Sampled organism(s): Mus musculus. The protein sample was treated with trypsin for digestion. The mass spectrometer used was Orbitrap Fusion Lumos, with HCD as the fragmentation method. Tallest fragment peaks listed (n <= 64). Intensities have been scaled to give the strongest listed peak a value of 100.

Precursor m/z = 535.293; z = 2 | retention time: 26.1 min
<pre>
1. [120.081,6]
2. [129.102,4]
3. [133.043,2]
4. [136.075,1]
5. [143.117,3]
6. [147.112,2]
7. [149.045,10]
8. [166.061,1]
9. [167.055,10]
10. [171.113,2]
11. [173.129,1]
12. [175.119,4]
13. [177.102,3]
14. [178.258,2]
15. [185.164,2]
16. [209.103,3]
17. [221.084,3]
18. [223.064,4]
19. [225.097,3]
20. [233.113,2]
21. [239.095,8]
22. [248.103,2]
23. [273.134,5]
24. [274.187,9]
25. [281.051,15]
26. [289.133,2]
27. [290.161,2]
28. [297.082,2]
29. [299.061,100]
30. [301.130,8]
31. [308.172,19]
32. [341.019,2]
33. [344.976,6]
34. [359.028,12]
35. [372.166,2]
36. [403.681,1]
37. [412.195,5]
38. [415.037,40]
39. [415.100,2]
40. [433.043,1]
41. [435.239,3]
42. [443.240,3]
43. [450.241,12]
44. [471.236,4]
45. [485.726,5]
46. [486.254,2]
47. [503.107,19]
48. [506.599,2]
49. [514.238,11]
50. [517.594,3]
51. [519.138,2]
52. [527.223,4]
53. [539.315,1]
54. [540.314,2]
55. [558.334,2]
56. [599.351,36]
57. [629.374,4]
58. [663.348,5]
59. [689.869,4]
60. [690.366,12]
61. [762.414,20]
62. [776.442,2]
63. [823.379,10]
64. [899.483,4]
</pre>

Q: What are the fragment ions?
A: Y immonium 136.075; a2 143.117; b2 171.113; y1 175.119; y2 274.187; b3-H2O 290.161; b3 308.172; int. AHY 372.166; a4 443.240; y7^2 450.241; b4 471.236; y5 599.351; y6 762.414

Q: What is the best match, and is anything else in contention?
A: VAHYPVEVR - 98%

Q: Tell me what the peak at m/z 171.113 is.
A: m/z 171.113, ion b2, the first 2 residues (VA), charge 1+.

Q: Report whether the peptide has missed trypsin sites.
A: The peptide contains none.

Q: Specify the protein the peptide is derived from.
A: L-gulonolactone oxidase (Gulo, P58710), residues 334 to 342.

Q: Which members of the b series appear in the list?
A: b2, b3 and b4.